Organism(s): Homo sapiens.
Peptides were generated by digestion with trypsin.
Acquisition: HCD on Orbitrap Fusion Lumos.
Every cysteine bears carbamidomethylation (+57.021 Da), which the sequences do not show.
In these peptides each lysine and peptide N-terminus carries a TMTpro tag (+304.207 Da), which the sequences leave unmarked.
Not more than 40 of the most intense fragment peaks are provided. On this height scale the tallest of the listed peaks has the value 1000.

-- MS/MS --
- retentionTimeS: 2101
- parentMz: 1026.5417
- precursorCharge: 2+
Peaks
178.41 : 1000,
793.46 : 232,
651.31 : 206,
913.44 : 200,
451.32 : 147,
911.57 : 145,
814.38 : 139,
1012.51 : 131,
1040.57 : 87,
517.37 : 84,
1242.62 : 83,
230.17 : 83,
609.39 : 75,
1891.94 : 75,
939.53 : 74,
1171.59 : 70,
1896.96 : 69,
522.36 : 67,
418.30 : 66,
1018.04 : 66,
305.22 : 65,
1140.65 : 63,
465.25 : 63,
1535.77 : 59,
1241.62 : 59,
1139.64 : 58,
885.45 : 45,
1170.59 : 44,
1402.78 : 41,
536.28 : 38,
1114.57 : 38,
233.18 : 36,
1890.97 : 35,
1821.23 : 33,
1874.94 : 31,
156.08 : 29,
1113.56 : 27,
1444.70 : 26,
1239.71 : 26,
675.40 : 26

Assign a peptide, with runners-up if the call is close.
CADYVVTGAW(+15.99)SAK
Estimated confidence: 90%
Could also be: n/a

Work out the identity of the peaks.
305.22 is tag ion, 451.32 is y1, 465.25 is b1, 522.36 is y2, 536.28 is b2, 609.39 is y3, 651.31 is b3, 793.46 is y4-H2O, 814.38 is b4, 885.45 is a5, 913.44 is b5, 939.53 is y6, 1012.51 is b6, 1040.57 is y7, 1113.56 is b7, 1139.64 is y8, 1140.65 is y8 isotope, 1170.59 is b8, 1241.62 is b9, 1242.62 is b9 isotope